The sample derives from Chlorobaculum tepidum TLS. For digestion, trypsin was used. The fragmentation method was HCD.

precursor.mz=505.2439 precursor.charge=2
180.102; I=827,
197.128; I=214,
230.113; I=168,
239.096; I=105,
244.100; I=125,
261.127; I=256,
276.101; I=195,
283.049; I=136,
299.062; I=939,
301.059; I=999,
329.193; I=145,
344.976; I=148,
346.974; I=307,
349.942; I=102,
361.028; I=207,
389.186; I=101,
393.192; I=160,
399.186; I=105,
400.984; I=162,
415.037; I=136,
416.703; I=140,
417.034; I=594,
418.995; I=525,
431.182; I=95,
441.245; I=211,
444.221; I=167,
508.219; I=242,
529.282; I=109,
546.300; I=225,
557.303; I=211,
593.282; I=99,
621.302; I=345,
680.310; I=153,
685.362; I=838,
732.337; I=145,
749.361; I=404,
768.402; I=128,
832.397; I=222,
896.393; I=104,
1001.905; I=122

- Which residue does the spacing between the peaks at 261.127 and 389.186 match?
  The residue matching the gap of 128.059 is glutamine (Q), residue mass 128.059.

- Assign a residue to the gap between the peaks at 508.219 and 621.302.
  A difference of 113.083 is observed; it matches leucine or isoleucine (L/I), residue mass 113.084.

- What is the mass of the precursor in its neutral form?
  In daltons, 1008.473, from (m/z − 1.00728) × 2.

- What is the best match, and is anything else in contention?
  #1 IM[Oxidation]QLDAM[Oxidation]R	0.99

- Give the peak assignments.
  b2-CH4SO (197.128); b2 (261.127); y3-CH4SO (329.193); b3 (389.186); y3 (393.192); y4-CH4SO (444.221); y4 (508.219); y5-CH4SO (557.303); y5 (621.302); y6-CH4SO (685.362); y6-NH3 (732.337); y6 (749.361); y7-CH4SO (832.397); y7 (896.393)

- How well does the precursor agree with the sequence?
  With a calculated m/z of 505.2439, the error comes to 0.0 ppm.

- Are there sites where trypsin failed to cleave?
  Count: 0.

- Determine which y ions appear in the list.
  y3, y4, y5, y6 and y7.

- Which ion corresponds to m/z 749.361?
  m/z 749.361, ion y6, the last 6 residues (QLDAMR), charge 1+.